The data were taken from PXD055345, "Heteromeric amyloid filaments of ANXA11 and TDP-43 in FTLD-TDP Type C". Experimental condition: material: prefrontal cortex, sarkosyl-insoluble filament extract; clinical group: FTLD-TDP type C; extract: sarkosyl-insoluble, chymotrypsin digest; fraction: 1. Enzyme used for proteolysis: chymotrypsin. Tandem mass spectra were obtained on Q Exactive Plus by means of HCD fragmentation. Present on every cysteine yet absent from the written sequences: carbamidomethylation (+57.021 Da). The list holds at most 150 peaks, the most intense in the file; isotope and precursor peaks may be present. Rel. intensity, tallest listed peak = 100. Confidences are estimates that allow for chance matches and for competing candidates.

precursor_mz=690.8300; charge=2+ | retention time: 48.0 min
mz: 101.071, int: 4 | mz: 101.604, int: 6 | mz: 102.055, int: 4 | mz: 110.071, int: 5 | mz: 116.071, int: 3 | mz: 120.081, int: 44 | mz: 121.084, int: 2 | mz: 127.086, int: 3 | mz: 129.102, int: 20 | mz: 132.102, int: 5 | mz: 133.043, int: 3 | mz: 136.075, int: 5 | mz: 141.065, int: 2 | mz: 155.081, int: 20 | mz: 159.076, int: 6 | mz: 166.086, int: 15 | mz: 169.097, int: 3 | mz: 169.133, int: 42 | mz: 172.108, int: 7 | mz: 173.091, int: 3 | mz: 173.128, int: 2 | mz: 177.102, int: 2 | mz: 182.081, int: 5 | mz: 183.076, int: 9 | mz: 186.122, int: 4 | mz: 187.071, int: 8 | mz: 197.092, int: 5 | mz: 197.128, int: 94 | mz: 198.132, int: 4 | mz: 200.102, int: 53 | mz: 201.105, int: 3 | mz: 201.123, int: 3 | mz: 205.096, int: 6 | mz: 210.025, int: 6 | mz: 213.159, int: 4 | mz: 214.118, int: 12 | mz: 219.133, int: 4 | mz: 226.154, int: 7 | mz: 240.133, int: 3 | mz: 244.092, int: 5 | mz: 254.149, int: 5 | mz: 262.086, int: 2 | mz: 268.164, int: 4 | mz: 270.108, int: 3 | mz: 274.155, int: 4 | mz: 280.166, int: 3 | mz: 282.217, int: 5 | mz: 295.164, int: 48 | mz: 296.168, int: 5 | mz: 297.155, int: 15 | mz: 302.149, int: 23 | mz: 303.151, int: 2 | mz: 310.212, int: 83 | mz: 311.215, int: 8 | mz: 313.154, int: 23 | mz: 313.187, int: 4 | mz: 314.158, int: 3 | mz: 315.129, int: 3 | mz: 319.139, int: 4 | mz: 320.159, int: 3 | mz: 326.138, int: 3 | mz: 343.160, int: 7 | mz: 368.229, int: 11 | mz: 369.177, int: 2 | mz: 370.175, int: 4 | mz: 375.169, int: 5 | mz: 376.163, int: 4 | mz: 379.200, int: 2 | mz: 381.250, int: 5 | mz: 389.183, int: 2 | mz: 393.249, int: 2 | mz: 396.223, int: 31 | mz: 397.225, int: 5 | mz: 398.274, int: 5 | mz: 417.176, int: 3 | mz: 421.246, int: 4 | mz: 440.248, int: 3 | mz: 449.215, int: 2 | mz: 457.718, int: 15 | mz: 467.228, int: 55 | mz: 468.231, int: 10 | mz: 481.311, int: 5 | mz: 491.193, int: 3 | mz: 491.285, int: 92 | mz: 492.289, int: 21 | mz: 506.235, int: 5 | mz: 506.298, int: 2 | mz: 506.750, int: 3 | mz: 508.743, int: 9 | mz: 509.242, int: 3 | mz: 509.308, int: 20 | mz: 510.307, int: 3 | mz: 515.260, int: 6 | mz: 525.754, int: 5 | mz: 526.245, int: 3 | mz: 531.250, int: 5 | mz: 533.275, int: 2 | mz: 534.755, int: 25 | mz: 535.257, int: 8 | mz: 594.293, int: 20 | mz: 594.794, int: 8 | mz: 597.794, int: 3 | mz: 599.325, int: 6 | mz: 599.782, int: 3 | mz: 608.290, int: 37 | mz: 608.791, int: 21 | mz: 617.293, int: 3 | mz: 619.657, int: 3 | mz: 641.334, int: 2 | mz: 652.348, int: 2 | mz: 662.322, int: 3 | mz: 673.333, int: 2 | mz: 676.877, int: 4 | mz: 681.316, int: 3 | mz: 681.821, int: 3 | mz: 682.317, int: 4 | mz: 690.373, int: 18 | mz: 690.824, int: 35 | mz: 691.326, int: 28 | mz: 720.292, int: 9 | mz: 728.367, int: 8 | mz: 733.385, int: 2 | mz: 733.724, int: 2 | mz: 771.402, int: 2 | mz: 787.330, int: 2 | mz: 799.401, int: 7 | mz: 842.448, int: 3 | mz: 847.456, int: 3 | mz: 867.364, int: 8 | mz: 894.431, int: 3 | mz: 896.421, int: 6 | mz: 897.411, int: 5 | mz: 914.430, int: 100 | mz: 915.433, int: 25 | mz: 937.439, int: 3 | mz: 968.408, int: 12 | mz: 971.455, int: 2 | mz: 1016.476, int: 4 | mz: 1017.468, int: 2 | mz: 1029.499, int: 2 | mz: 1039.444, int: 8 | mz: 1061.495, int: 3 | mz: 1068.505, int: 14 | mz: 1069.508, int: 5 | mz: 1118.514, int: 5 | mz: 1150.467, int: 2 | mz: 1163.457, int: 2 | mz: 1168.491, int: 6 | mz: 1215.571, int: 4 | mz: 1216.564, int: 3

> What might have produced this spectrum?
{"GEEKRQADPGFF": "99%"}

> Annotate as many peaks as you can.
| m/z | ion |
|---|---|
| 101.071 | imm(Q) |
| 102.055 | imm(E) |
| 120.081 | imm(F) |
| 121.084 | imm(F)+i |
| 159.076 | a2 |
| 166.086 | y1 |
| 187.071 | b2 |
| 270.108 | DPG internal |
| 302.149 | PGF internal |
| 303.151 | PGF internal+i |
| 313.154 | y2 |
| 314.158 | y2+i |
| 315.129 | QAD internal |
| 370.175 | y3 |
| 417.176 | DPGF internal |
| 449.215 | y4-H2O |
| 457.718 | b8^2 |
| 467.228 | y4 |
| 468.231 | y4+i |
| 525.754 | b10-H2O^2 |
| 526.245 | b10-NH3^2 |
| 533.275 | y9^2 |
| 534.755 | b10^2 |
| 535.257 | b10^2+i |
| 597.794 | y10^2 |
| 599.782 | b11-NH3^2 |
| 608.290 | b11^2 |
| 608.791 | b11^2+i |
| 662.322 | y11^2 |
| 682.317 | precursor-NH3^2 |
| 690.824 | precursor^2 |
| 691.326 | precursor^2+i |
| 728.367 | b6 |
| 799.401 | b7 |
| 896.421 | b8-H2O |
| 897.411 | b8-NH3 |
| 914.430 | b8 |
| 915.433 | b8+i |
| 1068.505 | b10 |
| 1069.508 | b10+i |
| 1215.571 | b11 |
| 1216.564 | b11+i |

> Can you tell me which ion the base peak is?
What appears at m/z 914.430 is b8, namely the first 8 residues (GEEKRQAD), charge 1+.

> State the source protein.
Phosphomevalonate kinase (PMVK, Q15126), residues 80 to 91.

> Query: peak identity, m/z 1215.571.
m/z 1215.571: b11, the first 11 residues (GEEKRQADPGF), charge 1+.

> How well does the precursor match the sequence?
m/z calculated: 690.8308. Resulting error: -1.1 ppm.